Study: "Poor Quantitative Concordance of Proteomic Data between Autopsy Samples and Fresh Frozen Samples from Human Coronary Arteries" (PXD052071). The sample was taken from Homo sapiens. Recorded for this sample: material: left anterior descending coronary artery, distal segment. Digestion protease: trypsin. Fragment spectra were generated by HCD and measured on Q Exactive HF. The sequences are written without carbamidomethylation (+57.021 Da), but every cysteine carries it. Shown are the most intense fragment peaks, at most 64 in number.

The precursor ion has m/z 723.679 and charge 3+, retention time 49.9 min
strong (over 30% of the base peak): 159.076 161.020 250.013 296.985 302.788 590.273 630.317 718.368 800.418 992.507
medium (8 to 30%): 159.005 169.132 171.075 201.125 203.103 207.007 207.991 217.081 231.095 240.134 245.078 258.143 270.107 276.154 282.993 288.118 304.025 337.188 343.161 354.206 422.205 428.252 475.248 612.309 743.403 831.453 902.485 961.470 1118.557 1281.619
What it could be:
1) GTEDELDKYSEALKDAQEK [almost certain]
Modified residues: none
Bond coverage: 10 of 18
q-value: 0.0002
Labelled peaks: 159.08 b2, 258.14 y2-H2O, 270.11 b3-H2O, 276.15 y2, 288.12 b3, 475.25 y4, 590.27 y5, 718.37 y6, 831.45 y7, 902.49 y8, 1118.56 y10, 1281.62 y11